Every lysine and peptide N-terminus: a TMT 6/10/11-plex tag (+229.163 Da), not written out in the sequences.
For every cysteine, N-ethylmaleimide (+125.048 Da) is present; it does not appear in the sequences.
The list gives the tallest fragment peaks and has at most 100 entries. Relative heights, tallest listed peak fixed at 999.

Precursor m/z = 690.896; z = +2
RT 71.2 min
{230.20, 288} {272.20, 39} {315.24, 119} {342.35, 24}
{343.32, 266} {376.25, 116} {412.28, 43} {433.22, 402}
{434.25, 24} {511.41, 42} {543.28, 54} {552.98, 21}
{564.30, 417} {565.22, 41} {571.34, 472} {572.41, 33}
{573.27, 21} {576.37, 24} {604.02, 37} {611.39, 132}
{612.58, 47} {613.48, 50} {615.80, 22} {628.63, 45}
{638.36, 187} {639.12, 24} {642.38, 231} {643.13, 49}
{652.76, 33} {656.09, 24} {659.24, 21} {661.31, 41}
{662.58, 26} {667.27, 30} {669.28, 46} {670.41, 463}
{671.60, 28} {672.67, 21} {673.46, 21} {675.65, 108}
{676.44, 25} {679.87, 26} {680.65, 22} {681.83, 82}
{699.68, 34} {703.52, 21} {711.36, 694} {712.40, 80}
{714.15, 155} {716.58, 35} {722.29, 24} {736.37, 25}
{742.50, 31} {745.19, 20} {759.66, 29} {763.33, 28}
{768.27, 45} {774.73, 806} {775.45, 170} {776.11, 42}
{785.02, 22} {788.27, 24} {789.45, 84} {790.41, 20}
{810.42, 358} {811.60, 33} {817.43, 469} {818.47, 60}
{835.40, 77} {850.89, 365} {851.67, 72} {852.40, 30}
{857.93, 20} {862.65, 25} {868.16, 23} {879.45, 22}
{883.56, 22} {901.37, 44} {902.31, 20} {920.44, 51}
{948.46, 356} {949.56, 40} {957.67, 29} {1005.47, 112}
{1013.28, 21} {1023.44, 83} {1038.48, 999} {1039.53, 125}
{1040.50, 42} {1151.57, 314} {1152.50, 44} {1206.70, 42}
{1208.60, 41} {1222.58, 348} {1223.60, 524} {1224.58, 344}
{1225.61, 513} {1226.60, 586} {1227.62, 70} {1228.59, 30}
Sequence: LCVFMGK
How sure: secure, 99%
Chemical formula: C58[13C]8H107N11[15N]2O14S2
Explained intensity: 48%
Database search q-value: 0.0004
Residues the ladder does not order: none
Peak assignments:
a1 315.24
b1 343.32
y1 376.25
y2 433.22
y2 isotope 434.25
a2 543.28
y3 564.30
y3 isotope 565.22
b2 571.34
b2 isotope 572.41
a3 642.38
b3 670.41
b3 isotope 671.60
precursor-H2O^2 681.83
y4 711.36
y4 isotope 712.40
a4 789.45
y5 810.42
y5 isotope 811.60
b4 817.43
b4 isotope 818.47
a5 920.44
b5 948.46
b5 isotope 949.56
b6 1005.47
y6 1038.48
y6 isotope 1039.53

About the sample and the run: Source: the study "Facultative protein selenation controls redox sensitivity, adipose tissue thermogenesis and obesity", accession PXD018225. The analysed material came from Mus musculus. Cleaved with trypsin. Measured on LTQ Orbitrap Velos (CID). Fragment tolerance: 0.5 m/z.